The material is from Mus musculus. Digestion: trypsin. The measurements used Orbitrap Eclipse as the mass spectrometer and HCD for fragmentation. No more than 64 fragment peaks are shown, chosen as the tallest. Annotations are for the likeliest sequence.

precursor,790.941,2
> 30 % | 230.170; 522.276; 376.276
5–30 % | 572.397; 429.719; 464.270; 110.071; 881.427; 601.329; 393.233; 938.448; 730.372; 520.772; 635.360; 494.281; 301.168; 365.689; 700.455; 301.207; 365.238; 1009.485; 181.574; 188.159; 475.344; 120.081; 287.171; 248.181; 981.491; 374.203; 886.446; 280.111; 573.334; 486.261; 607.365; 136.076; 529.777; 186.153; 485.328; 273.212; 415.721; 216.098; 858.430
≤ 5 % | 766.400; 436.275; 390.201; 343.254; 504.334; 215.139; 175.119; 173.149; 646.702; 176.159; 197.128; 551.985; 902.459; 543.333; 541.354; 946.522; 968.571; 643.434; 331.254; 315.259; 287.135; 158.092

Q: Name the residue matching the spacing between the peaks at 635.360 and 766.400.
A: The gap equals 131.040 and corresponds to methionine (M), which has a residue mass of 131.040.

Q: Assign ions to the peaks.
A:
mz,ion
136.08,imm. Y
230.17,cleaved tag
365.24,a1
376.28,y1
393.23,b1
475.34,y2
494.28,a2
522.28,b2
572.40,y3
607.37,a3
635.36,b3
643.43,y4
700.46,y5
766.40,b4
881.43,b5
938.45,b6
946.52,y7
981.49,a7
1009.49,b7

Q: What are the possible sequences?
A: [+229.1629]-YEIMDGAPVK[+229.1629]
Est. probability: 0.99

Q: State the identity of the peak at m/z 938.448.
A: Peak m/z 938.448 -> b6: the first 6 residues (YEIMDG), charge 1+.